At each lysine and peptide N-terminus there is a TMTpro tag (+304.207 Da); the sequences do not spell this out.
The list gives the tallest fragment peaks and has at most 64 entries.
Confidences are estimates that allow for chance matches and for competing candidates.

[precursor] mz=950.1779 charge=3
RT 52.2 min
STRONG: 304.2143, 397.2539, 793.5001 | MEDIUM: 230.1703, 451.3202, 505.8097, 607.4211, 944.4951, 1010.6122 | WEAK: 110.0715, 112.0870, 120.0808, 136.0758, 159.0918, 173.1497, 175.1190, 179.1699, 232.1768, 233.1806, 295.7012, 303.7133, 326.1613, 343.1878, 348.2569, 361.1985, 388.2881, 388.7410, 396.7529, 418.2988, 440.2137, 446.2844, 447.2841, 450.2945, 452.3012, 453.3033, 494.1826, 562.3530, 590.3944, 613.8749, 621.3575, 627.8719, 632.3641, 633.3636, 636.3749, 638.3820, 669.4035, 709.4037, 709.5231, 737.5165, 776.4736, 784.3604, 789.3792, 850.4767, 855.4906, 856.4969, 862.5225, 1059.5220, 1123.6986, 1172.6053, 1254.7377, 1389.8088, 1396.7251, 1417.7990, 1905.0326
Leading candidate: KGTDIMYTGTLDC[+47.9847]WRK - very likely, 90%
Elemental formula: C106[13C]21H205N25[15N]6O37S2
Matched intensity: 72%
Backbone bonds with an ion: 11 of 15
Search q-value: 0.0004
From protein: ADP/ATP translocase 2 (SLC25A5, P05141)
Species: Homo sapiens
Observed mass: 2847.512 Da
Residues whose order the peaks leave open: G2-D4, T8-T10
Assignments: 397.2539: y3^2 | 304.2143: y2^2 | 793.5001: y3 | 607.4211: y2 | 451.3202: y1 | 505.8097: b4^2 | 1010.6122: b4 | 944.4951: y4 | 737.5165: b1 | 627.8719: b6^2 | 343.1878: int. WR | 590.3944: y2-NH3 | 776.4736: y3-NH3 | 1123.6986: b5 | 1254.7377: b6 | 112.0870: imm. R-NH3 | 562.3530: b5^2 | 709.4037: b7^2 | 494.1826: int. C[+47.9847]WR | 136.0758: imm. Y | 1417.7990: b7 | 1059.5220: y5 | 295.7012: y2-NH3^2 | 1389.8088: a7 | 159.0918: imm. W | 1905.0326: b12 | 709.5231: a1 | 388.7410: y3-NH3^2 | 789.3792: y10-NH3^2 | 1172.6053: y6

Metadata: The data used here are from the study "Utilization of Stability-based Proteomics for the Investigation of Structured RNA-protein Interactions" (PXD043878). Species sampled: Homo sapiens. Sample conditions: strain: LNCaP; material: nuclear lysate. Peptides were generated by digestion with trypsin. Data were collected with HCD fragmentation on Orbitrap Exploris 480.